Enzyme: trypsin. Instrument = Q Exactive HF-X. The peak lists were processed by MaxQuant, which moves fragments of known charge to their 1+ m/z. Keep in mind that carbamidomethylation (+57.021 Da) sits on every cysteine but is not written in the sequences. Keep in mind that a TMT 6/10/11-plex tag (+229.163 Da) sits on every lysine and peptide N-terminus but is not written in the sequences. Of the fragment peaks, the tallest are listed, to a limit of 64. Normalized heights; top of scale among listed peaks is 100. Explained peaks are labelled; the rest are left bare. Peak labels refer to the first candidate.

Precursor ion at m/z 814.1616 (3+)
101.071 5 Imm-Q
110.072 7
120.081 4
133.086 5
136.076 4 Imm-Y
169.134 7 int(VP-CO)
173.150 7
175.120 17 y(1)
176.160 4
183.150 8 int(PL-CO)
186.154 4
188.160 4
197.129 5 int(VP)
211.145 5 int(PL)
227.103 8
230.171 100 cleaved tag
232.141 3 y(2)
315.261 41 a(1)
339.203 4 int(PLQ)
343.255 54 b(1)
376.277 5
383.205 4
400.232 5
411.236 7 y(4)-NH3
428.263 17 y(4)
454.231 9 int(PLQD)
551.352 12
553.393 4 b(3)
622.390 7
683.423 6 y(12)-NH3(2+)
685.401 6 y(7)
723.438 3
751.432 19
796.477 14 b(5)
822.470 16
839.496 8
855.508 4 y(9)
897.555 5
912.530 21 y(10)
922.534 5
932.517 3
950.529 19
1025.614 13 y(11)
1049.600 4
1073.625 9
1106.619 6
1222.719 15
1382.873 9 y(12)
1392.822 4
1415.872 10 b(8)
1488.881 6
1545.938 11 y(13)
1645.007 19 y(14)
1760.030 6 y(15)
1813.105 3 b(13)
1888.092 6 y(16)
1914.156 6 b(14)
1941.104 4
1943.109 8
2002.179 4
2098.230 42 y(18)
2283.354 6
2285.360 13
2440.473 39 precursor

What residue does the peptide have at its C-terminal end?
Arginine, symbol R.

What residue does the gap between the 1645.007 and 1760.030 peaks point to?
Gap: 115.023 | Match: aspartate (D) | Residue mass: 115.027

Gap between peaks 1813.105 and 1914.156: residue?
The residue matching the gap of 101.051 is threonine (T), residue mass 101.048.

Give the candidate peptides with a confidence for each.
LPLQDVYKIGGIGTVPVGR (prob. 0.99)

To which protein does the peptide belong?
Elongation factor 1-alpha 1 (EEF1A1, P68104), residues 248 to 266; number of other genes with the same peptide: 2.

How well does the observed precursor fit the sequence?
Theory gives m/z 814.1612; the error is then +0.4 ppm.

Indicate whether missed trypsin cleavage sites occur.
Total missed: 1 (after K8).